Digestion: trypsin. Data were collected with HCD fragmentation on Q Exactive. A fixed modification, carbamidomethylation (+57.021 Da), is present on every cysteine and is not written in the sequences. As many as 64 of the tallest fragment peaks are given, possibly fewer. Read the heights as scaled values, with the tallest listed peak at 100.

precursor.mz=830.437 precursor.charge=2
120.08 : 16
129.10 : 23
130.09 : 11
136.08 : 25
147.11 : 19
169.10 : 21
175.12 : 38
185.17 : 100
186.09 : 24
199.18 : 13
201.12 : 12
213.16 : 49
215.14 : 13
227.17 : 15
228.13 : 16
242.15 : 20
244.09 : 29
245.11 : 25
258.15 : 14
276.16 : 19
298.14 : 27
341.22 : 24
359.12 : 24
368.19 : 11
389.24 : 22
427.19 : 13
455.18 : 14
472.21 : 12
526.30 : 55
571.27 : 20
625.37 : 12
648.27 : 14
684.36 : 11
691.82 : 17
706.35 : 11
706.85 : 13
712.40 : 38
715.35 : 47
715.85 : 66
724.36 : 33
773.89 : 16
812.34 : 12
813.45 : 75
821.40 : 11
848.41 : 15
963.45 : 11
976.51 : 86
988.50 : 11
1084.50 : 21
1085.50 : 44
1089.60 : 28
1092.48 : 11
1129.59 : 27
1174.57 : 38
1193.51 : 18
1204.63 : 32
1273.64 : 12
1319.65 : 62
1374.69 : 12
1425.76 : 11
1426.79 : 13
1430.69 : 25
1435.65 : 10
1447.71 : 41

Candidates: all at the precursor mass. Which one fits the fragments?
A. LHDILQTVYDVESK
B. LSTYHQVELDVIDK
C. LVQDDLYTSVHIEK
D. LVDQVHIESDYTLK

Candidate C, LVQDDLYTSVHIEK.

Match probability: 99%
Fragment matches: 185.17 -> a2 | 976.51 -> y8 | 813.45 -> y7 | 715.85 -> y12-17(2+) | 1319.65 -> y11 | 526.30 -> y4 | 213.16 -> b2 | 715.35 -> y12-18(2+) | 1447.71 -> y12 | 712.40 -> y6 | 724.36 -> y12(2+) | 1204.63 -> y10 | 244.09 -> int QD | 1089.60 -> y9 | 1430.69 -> y12-17 | 136.08 -> imm. Y | 341.22 -> b3 | 359.12 -> int QDD | 129.10 -> y1-18 | 389.24 -> y3 | 571.27 -> b5 | 147.11 -> y1 | 276.16 -> y2 | 773.89 -> y13(2+) | 228.13 -> int VQ | 258.15 -> y2-18 | 625.37 -> y5 | 472.21 -> int QDDL | 684.36 -> b6 | 130.09 -> y1-17